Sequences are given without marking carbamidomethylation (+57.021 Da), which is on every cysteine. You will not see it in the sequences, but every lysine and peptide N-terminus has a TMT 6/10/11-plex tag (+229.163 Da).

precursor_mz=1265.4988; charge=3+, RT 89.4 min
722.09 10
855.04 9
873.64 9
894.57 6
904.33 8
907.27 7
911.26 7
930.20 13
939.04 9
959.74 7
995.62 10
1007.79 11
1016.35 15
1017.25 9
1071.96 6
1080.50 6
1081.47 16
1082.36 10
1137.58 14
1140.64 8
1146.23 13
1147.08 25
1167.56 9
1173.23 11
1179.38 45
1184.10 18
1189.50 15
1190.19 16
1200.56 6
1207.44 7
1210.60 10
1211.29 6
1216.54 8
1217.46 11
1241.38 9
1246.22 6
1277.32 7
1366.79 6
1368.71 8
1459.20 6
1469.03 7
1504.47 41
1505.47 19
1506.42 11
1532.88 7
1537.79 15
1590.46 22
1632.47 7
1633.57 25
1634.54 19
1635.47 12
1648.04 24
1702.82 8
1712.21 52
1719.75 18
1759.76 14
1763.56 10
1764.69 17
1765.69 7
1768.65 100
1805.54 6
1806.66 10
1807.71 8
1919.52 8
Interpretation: M[Oxidation]ESEGGADDS[Phospho]AEEGDLLDDDDNEDRGDDQLEL, probability 70%; else M[Oxidation]ES[Phospho]EGGADDSAEEGDLLDDDDNEDRGDDQLEL, probability 15%
From protein: Heterogeneous nuclear ribonucleoproteins C1/C2 (HNRNPC, P07910) | Residues: 251-282 | Protein's organism: Homo sapiens
Assigned peaks under the best match:
722.09 10 unassigned
855.04 9 unassigned
873.64 9 unassigned
894.57 6 unassigned
904.33 8 unassigned
907.27 7 b7
911.26 7 unassigned
930.20 13 unassigned
939.04 9 y16^2
959.74 7 b16^2
995.62 10 y17^2
1007.79 11 unassigned
1016.35 15 b17^2
1017.25 9 unassigned
1071.96 6 unassigned
1080.50 6 unassigned
1081.47 16 y19^2
1082.36 10 unassigned
1137.58 14 unassigned
1140.64 8 unassigned
1146.23 13 y20^2
1147.08 25 unassigned
1167.56 9 unassigned
1173.23 11 unassigned
1179.38 45 unassigned
1184.10 18 unassigned
1189.50 15 y10
1190.19 16 unassigned
1200.56 6 unassigned
1207.44 7 unassigned
1210.60 10 y21^2
1211.29 6 unassigned
1216.54 8 unassigned
1217.46 11 unassigned
1241.38 9 unassigned
1246.22 6 y22^2
1277.32 7 b11-H3PO4
1366.79 6 unassigned
1368.71 8 unassigned
1459.20 6 unassigned
1469.03 7 unassigned
1504.47 41 b12
1505.47 19 b12 iso1
1506.42 11 unassigned
1532.88 7 unassigned
1537.79 15 unassigned
1590.46 22 unassigned
1632.47 7 unassigned
1633.57 25 b13
1634.54 19 b13 iso1
1635.47 12 unassigned
1648.04 24 unassigned
1702.82 8 unassigned
1712.21 52 unassigned
1719.75 18 unassigned
1759.76 14 unassigned
1763.56 10 y15
1764.69 17 unassigned
1765.69 7 unassigned
1768.65 100 unassigned
1805.54 6 b15
1806.66 10 unassigned
1807.71 8 unassigned
1919.52 8 unassigned

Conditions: This one is from Homo sapiens. Digest: trypsin. Instrument: Orbitrap Fusion Lumos, CID. Low-resolution MS/MS; allow 0.5 m/z on fragment masses.